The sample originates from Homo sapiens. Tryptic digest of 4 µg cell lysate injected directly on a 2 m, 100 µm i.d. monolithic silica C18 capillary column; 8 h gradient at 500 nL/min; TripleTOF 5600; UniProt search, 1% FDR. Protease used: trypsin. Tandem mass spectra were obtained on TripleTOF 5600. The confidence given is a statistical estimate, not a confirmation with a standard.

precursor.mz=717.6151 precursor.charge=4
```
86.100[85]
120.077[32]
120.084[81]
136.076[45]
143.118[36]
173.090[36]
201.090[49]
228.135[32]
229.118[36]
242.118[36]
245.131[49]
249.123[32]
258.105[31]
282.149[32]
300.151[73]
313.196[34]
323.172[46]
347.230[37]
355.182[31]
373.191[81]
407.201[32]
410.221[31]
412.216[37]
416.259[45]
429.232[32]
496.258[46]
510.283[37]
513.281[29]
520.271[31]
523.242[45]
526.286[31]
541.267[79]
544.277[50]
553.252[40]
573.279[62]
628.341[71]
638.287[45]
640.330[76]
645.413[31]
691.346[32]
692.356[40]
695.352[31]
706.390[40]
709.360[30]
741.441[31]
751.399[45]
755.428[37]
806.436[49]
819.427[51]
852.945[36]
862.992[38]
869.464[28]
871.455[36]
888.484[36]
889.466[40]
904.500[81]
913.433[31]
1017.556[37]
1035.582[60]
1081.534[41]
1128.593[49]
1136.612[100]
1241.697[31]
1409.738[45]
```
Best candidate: EAVFPFQPGSVAEVC[Carbamidomethyl]ITFDQANLTVK
Confidence: 0.90
PTMs: carbamidomethylation on C15; Elemental formula: C130H199N31O40S; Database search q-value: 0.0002; From protein: Galectin-1 (LGALS1, P09382); Location: 75-100; Species: Homo sapiens; Measured neutral mass: 2866.431 Da; Residues the ladder does not order: E1-A2, F4-P5, Q7-A12, E13-I16, T17-F18, D19-L23, T24-K26
What each peak is: 173.090: a2; 201.090: b2; 282.149: b3-H2O; 300.151: b3; 347.230: y3; 373.191: int. PFQ; 541.267: int. PGSVAE; 544.277: b5; 691.346: b6; 755.428: y7-H2O; 819.427: y14++; 871.455: y8-NH3; 888.484: y8; 1017.556: y9-H2O; 1136.612: y10